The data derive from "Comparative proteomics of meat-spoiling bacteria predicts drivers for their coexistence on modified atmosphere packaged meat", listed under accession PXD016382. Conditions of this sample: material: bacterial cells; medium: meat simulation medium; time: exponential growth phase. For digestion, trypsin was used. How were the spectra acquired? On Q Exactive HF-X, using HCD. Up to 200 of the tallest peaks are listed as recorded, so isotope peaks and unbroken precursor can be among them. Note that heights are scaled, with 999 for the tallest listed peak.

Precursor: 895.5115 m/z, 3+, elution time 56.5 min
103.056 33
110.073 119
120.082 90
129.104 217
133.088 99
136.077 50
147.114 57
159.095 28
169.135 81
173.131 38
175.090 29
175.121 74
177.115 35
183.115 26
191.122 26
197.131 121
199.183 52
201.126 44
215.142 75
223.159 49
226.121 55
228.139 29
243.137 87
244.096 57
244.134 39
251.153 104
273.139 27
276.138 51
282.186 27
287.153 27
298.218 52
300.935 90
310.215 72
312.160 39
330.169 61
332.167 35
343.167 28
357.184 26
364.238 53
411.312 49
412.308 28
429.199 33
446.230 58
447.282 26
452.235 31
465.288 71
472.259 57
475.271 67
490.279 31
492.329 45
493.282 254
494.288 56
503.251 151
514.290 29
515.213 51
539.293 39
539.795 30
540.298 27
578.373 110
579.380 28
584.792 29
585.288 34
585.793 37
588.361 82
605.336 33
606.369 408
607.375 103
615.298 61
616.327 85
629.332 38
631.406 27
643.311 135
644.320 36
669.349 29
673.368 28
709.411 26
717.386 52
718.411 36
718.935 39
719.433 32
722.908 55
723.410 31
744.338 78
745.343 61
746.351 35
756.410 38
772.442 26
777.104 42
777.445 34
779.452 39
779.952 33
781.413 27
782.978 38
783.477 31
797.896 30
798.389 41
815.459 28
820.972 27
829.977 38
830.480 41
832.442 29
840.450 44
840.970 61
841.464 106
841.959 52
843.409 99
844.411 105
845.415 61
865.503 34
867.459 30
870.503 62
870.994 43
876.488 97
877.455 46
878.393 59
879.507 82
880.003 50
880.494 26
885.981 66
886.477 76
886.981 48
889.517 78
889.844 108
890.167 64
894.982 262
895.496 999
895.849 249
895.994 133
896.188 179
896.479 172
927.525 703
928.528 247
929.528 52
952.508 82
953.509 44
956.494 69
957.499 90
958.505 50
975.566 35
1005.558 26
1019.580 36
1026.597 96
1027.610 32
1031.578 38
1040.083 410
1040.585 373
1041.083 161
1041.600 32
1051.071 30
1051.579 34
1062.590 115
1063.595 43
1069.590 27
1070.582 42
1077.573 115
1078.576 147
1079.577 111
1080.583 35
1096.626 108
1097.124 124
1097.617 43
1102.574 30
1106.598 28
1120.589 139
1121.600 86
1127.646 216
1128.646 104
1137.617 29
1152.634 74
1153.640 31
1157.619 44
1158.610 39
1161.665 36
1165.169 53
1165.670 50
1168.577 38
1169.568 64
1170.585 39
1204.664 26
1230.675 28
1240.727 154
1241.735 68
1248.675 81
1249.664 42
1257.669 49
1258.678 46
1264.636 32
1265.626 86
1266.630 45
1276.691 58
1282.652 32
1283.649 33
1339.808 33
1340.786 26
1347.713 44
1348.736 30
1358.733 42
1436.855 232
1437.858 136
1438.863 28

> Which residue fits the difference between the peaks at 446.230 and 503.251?
The separation is 57.021, consistent with glycine (G) at residue mass 57.021.

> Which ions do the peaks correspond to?
y1	147.11
y3++	175.09
y4	446.23
y5	503.25
y7	717.39
y9	927.53
y10	1026.60
y11	1127.65
y12	1240.73
y13	1339.81
y14	1436.86
y14++	718.94
y15++	782.98
y20++	1040.08
y21++	1096.63
y22+++	777.10
b2	243.14
b4	493.28
b5	606.37
b9	1005.56
b11	1248.68
b12++	673.37
b13++	722.91
b14++	779.45
b15++	829.98
b16++	879.51
y1-H2O	129.10
y2-H2O	244.13
y4-NH3	429.20
y20-NH3++	1031.58
b4-H2O	475.27
b5-H2O	588.36
b7-H2O	772.44
b10-H2O	1102.57
b16-H2O++	870.50
b18-H2O++	975.57
a2	215.14
a4	465.29
a5	578.37
internal PV-CO	169.14
internal TV-CO	173.13
internal TV-H2O	183.12
internal PV	197.13
internal TV	201.13
internal LH-CO	223.16
internal LH	251.15
internal PVI	310.22
internal LLH	364.24
internal PSTND	515.21
internal PSTNDK	643.31
imm(H)	110.07
b4 13C	494.29
a5 13C	579.38
b5 13C	607.38
internal PSTNDK 13C	644.32
y14++ 13C	719.43
b13++ 13C	723.41
y22+++ 13C	777.45
b14++ 13C	779.95
y15++ 13C	783.48
b15++ 13C	830.48
b16++ 13C	880.00
y9 13C	928.53
y9 13C2	929.53
y20++ 13C	1040.59
y20++ 13C2	1041.08
y21++ 13C	1097.12
y21++ 13C2	1097.62
y11 13C	1128.65
y12 13C	1241.74
y14 13C	1437.86
y14 13C2	1438.86

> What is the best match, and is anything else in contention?
ELLHLPSTNDKPVITVPLTLGPSDK (very strong)